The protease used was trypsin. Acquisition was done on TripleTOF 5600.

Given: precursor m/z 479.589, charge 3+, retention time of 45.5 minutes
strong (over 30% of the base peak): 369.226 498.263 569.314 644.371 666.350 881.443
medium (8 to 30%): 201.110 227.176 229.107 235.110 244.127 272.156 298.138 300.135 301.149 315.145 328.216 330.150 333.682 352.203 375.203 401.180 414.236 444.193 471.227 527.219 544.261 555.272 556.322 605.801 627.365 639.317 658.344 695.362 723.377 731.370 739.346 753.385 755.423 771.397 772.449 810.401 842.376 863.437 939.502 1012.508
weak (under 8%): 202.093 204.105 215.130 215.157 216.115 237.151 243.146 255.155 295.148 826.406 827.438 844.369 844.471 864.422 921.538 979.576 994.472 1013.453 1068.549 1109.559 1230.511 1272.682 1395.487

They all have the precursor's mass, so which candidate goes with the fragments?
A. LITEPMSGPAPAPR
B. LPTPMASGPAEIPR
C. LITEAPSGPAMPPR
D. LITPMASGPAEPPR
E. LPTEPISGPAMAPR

The answer is D, LITPMASGPAEPPR. b and y ions matched: 4 for A, 0 for B, 6 for C, 17 for D and 0 for E.

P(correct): 99%
Peak labels: b2 (227.176); int(PAE) (298.138); int(TPM) (330.150); y6^2 (333.682); y3-NH3 (352.203); y3 (369.226); int(PMASG) (444.193); y4 (498.263); y11^2 (555.272); b5 (556.322); y5 (569.314); y12^2 (605.801); b6 (627.365); y6 (666.350); y7 (723.377); b8-H2O (753.385); b8 (771.397); y8 (810.401); y9-H2O (863.437); y9-NH3 (864.422); y9 (881.443); b10 (939.502); y10-H2O (994.472); b11 (1068.549); y11 (1109.559)